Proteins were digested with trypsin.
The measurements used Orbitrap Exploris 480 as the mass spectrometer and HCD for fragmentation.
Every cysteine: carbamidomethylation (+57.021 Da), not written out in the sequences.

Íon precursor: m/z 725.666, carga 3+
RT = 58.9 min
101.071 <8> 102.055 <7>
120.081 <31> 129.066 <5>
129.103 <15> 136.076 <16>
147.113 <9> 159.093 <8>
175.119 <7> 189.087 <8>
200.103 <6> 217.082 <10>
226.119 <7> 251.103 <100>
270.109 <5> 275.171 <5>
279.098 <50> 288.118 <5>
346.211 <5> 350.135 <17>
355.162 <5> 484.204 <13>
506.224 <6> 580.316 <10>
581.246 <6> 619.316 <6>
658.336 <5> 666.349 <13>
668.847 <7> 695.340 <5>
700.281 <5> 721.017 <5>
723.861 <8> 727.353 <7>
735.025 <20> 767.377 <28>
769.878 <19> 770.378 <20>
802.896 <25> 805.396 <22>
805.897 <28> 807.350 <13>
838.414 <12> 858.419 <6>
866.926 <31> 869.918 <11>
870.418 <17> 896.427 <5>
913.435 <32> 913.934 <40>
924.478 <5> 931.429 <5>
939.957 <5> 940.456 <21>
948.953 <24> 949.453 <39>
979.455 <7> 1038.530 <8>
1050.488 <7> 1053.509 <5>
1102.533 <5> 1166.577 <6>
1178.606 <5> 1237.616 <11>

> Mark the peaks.
y1 +K = 147.113, y2 +Q = 275.171, y3 +A = 346.211, y5 +YA = 580.316, y6 +D = 695.340, y8 +TK = 924.478, y9 +N = 1038.530, y10 +Q = 1166.577, y11 +A = 1237.616, y11^2+ = 619.316, y12^2+ +V = 668.847, y14^2+ +SD = 769.878, y15^2+ +A = 805.396, y16^2+ +E = 869.918, y17^2+ +S = 913.435, y18^2+ +A = 948.953, b2 +DY = 279.098, b3 +A = 350.135, y1-H2O = 129.103, y18-H2O^2+ = 939.957, a2 = 251.103, int(SE-CO) = 189.087, int(AQ) = 200.103, int(SE) = 217.082, int(ASE-H2O) = 270.109, int(ASE) = 288.118, Imm-Q = 101.071, Imm-E = 102.055, Imm-Y = 136.076, y14^2+ isotope = 770.378, y15^2+ isotope = 805.897, y16^2+ isotope = 870.418, y17^2+ isotope = 913.934, y18^2+ isotope = 949.453

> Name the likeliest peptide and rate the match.
DYASEASDVAQNTKDYAAQK 99%

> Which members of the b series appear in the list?
b2 and b3.

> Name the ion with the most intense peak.
The ion at m/z 251.103 is a2, corresponding to the first 2 residues (DY), charge 1+, minus CO.

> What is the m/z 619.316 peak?
The peak at m/z 619.316 belongs to y11^2+, i.e. the last 11 residues (AQNTKDYAAQK), charge 2+.

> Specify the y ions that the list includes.
y1, y2, y3, y5, y6, y8, y9, y10, y11, y12, y14, y15, y16, y17 and y18.